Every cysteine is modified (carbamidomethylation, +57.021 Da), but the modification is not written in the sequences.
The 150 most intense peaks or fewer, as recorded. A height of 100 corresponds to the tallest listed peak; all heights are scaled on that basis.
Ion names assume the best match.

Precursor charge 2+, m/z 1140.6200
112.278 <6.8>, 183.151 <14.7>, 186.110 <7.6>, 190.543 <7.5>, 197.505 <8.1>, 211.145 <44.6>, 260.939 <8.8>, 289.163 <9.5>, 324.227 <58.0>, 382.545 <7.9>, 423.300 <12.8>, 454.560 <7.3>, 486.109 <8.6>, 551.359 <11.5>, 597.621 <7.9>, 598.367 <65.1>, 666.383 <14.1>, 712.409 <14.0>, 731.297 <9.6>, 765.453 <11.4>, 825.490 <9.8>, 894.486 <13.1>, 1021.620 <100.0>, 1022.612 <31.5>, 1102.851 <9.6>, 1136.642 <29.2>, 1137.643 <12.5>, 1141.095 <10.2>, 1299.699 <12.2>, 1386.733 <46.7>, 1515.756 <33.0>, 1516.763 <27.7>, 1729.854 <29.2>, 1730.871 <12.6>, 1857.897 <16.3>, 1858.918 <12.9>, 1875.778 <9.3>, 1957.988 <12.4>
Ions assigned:
1021.620 y9
598.367 y5
324.227 b3
1386.733 y12
211.145 b2
1515.756 y13
1729.854 y15
1136.642 y10
1516.763 y13 M+1
1857.897 y16
183.151 a2
666.383 b6
712.409 y6
894.486 b8
423.300 b4
1730.871 y15 M+1
1137.643 y10 M+1
1299.699 y11
551.359 b5
765.453 b7
825.490 y7
289.163 y2
ID: PLLVQDVESYDPVLNPVLNR
Probability: 99%
Modified residues: none
Elemental formula: C103H166N26O32
Error: +4.1 ppm
Share of listed intensity explained: 78%
Bonds covered: 14 of 19
Organism: Homo sapiens
Neutral mass: 2279.225 Da

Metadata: The sample was obtained from Homo sapiens. Sample details: strain: MCF7; material: cell line. The experiment used HCD for fragmentation.